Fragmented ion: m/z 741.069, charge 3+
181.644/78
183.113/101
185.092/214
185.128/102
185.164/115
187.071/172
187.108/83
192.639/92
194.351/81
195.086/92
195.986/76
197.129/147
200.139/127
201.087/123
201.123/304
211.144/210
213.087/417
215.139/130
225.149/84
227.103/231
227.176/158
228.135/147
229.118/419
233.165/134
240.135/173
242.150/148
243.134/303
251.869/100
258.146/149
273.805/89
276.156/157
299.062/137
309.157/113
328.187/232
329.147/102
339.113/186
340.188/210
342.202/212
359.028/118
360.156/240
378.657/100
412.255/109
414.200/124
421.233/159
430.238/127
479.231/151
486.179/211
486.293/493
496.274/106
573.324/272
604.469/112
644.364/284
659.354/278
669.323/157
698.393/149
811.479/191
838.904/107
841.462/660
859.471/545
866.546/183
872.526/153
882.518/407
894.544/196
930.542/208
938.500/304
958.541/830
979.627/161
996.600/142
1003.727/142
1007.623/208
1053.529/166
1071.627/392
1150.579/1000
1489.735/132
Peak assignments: 276.156 y2 | 486.293 y4 | 573.324 y5 | 644.364 y6 | 938.500 y8 | 1053.529 y9 | 1150.579 y10 | 659.354 b5 | 859.471 b7 | 430.238 b7²⁺ | 958.541 b8 | 1071.627 b9 | 258.146 y2-H2O | 841.462 b7-H2O | 421.233 b7-H2O²⁺ | 894.544 b8-CH4SO | 1007.623 b9-CH4SO | 930.542 a8 | 340.188 internal PLE | 360.156 internal PDF
Candidate peptides:
* M[Oxidation]RIEIISVIPDFFASPLEK [very strong]
Mods: oxidation on M1
Chemical formula: C103H165N23O29S
Monoisotopic mass: 2220.1864 Da
Protein match: tRNA (guanine-N(1)-)-methyltransferase (trmD, Q8KD90)
Protein's organism: Chlorobaculum tepidum
Observed mass: 2220.185 Da
Stretches of unproven order: M1-I5, I6-S7, P16-L17, E18-K19

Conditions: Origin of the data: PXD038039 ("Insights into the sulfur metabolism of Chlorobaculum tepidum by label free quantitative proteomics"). The sample comes from Chlorobaculum tepidum TLS. The sample: material: whole cell lysate; time: 40 hours post incubation. Enzymatic digestion was performed using trypsin. Spectra were acquired by HCD fragmentation.